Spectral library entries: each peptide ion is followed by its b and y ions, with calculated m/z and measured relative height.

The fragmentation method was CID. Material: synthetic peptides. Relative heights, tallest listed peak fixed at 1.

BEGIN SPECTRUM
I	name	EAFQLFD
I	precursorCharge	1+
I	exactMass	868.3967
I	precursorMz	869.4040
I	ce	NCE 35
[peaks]
348.155/0.070 b(3)
476.214/0.130 b(4)
522.256/0.070 y(4)
589.298/0.620 b(5)
669.324/0.090 y(5)
736.366/1.000 b(6)
END SPECTRUM

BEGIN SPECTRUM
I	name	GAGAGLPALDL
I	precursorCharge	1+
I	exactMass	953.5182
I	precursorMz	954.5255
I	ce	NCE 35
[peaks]
360.213/0.020 y(3)
427.230/0.030 b(6)
524.283/0.020 b(7)
528.303/1.000 y(5)
595.320/0.110 b(8)
641.387/0.050 y(6)
698.408/0.050 y(7)
708.404/0.430 b(9)
769.445/0.030 y(8)
823.431/0.320 b(10)
826.467/0.150 y(9)
897.504/0.020 y(10)
END SPECTRUM

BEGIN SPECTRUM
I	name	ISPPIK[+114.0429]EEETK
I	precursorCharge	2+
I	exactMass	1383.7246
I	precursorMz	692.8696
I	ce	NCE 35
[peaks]
592.812/1.000 y(9)²⁺
636.328/0.040 y(10)²⁺
1087.563/0.010 y(8)
1184.616/0.010 y(9)
END SPECTRUM

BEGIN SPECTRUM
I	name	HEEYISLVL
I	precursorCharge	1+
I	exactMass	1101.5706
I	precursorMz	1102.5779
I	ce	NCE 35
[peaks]
396.151/0.020 b(3)
559.215/0.060 b(4)
672.299/0.150 b(5)
759.331/0.090 b(6)
836.476/0.010 y(7)
872.415/0.320 b(7)
971.483/1.000 b(8)
END SPECTRUM

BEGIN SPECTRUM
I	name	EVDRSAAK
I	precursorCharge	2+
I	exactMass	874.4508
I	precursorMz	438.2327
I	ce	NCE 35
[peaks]
147.113/0.389 y(1)
218.150/0.222 y(2)
266.664/0.222 y(5)²⁺
289.187/0.056 y(3)
324.177/0.056 y(6)²⁺
344.145/0.056 b(3)
373.711/0.556 y(7)²⁺
376.219/0.389 y(4)
500.246/0.111 b(4)
532.320/0.389 y(5)
647.347/0.278 y(6)
658.315/0.278 b(6)
729.353/1.000 b(7)
END SPECTRUM

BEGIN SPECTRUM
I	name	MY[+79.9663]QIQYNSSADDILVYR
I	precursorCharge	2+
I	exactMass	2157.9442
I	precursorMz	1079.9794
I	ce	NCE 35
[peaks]
338.182/0.190 y(2)
375.077/0.110 b(2)
437.251/0.230 y(3)
503.136/0.480 b(3)
550.335/0.400 y(4)
616.220/0.340 b(4)
626.812/0.020 y(11)²⁺
663.419/0.150 y(5)
744.279/0.260 b(5)
772.373/0.030 y(13)²⁺
778.446/0.160 y(6)
892.944/0.070 y(15)²⁺
893.473/0.250 y(7)
907.342/0.360 b(6)
964.510/0.250 y(8)
1014.459/0.040 y(16)²⁺
1021.385/0.500 b(7)
1051.542/0.430 y(9)
1108.417/0.070 b(8)
1138.574/0.470 y(10)
1195.449/0.060 b(9)
1252.617/0.890 y(11)
1266.486/0.070 b(10)
1381.513/0.070 b(11)
1415.680/1.000 y(12)
1496.540/0.100 b(12)
1543.739/0.560 y(13)
1609.624/0.220 b(13)
1656.823/0.170 y(14)
1722.708/0.180 b(14)
1784.881/0.030 y(15)
1821.776/0.320 b(15)
1984.840/0.140 b(16)
END SPECTRUM

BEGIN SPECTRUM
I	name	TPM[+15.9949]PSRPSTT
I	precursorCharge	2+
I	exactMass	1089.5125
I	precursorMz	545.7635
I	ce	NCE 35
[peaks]
199.108/0.030 b(2)
221.113/0.020 y(2)
281.153/0.030 y(5)²⁺
324.669/0.010 y(6)²⁺
343.668/0.010 b(6)²⁺
346.143/0.040 b(3)
373.196/0.030 y(7)²⁺
392.195/0.060 b(7)²⁺
405.198/0.190 y(4)
435.711/0.070 b(8)²⁺
446.713/0.850 y(8)²⁺
486.234/0.180 b(9)²⁺
495.240/0.560 y(9)²⁺
530.228/0.080 b(5)
561.299/0.020 y(5)
648.331/0.070 y(6)
686.329/0.120 b(6)
745.384/1.000 y(7)
870.414/0.020 b(8)
892.419/0.240 y(8)
971.461/0.010 b(9)
END SPECTRUM

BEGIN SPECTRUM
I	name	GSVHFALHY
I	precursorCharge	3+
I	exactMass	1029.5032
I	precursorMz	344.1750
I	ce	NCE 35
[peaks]
145.061/0.070 b(2)
182.081/0.030 y(1)
300.150/0.010 b(6)²⁺
325.668/0.230 y(5)²⁺
394.198/0.060 y(6)²⁺
425.222/0.030 b(8)²⁺
432.224/0.030 y(3)
443.732/1.000 y(7)²⁺
487.248/0.070 y(8)²⁺
503.261/0.010 y(4)
650.330/0.020 y(5)
END SPECTRUM

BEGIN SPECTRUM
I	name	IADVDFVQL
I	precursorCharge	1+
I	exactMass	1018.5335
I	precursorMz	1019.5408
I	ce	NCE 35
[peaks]
399.224/0.020 b(4)
506.297/0.030 y(4)
514.251/0.050 b(5)
621.324/0.040 y(5)
661.319/0.380 b(6)
720.393/0.020 y(6)
760.388/1.000 b(7)
835.420/0.030 y(7)
888.446/0.820 b(8)
906.457/0.020 y(8)
END SPECTRUM

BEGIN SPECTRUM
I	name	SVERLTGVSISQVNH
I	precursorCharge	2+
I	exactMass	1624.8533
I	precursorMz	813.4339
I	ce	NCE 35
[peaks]
270.120/0.093 y(2)
369.188/0.037 y(3)
372.206/0.019 b(7)²⁺
442.235/0.037 y(8)²⁺
470.746/0.056 y(9)²⁺
472.251/0.037 b(4)
497.247/0.019 y(4)
521.798/0.037 b(10)²⁺
565.314/0.037 b(11)²⁺
577.812/0.037 y(11)²⁺
584.279/0.148 y(5)
585.336/0.111 b(5)
629.344/0.056 b(12)²⁺
655.862/0.074 y(12)²⁺
678.878/0.093 b(13)²⁺
686.383/0.167 b(6)
697.363/0.111 y(6)
720.384/0.278 y(13)²⁺
743.405/0.204 b(7)
769.918/0.352 y(14)²⁺
784.395/1.000 y(7)
842.473/0.296 b(8)
883.463/0.130 y(8)
929.505/0.130 b(9)
940.485/0.111 y(9)
1041.532/0.130 y(10)
1042.589/0.315 b(10)
1129.621/0.093 b(11)
1154.616/0.019 y(11)
1257.680/0.222 b(12)
1356.748/0.296 b(13)
1439.760/0.074 y(13)
1470.791/0.278 b(14)
END SPECTRUM